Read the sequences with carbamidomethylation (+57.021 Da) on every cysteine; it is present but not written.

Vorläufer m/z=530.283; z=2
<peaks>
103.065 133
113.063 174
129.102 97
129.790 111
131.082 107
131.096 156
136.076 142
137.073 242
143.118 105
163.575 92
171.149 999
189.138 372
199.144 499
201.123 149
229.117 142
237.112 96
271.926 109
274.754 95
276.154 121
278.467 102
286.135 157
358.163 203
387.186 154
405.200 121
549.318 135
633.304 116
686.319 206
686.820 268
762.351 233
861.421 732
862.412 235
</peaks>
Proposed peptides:
  VVVEEVEEK - very strong
Mods: none
Elemental formula: C46H78N10O18
Theoretical neutral mass: 1058.5496 Da
Share of listed intensity explained: 54%
Cleavages seen: 5 of 8
Neutral mass: 1058.551 Da
Identified fragments:
<peaks>
103.065 133 [?]
113.063 174 [?]
129.102 97 [y1-H2O]
129.790 111 [?]
131.082 107 [?]
131.096 156 [?]
136.076 142 [?]
137.073 242 [?]
143.118 105 [?]
163.575 92 [?]
171.149 999 [a2]
189.138 372 [?]
199.144 499 [b2]
201.123 149 [VE-CO internal]
229.117 142 [VE internal]
237.112 96 [?]
271.926 109 [?]
274.754 95 [?]
276.154 121 [y2]
278.467 102 [?]
286.135 157 [?]
358.163 203 [VEE internal]
387.186 154 [y3-H2O]
405.200 121 [y3]
549.318 135 [?]
633.304 116 [y5]
686.319 206 [?]
686.820 268 [?]
762.351 233 [y6]
861.421 732 [y7]
862.412 235 [?]
</peaks>

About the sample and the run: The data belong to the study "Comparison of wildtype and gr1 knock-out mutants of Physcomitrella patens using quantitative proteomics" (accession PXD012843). The sample under study is from Physcomitrium patens. Sample details: material: protonema; treatment: high light; time: 1 h; mixed genotypes: wild type background (plastid roGFP2 sensor line) and gr1 knockout. Protease used: trypsin. Spectra were acquired by HCD fragmentation; the instrument was Q Exactive.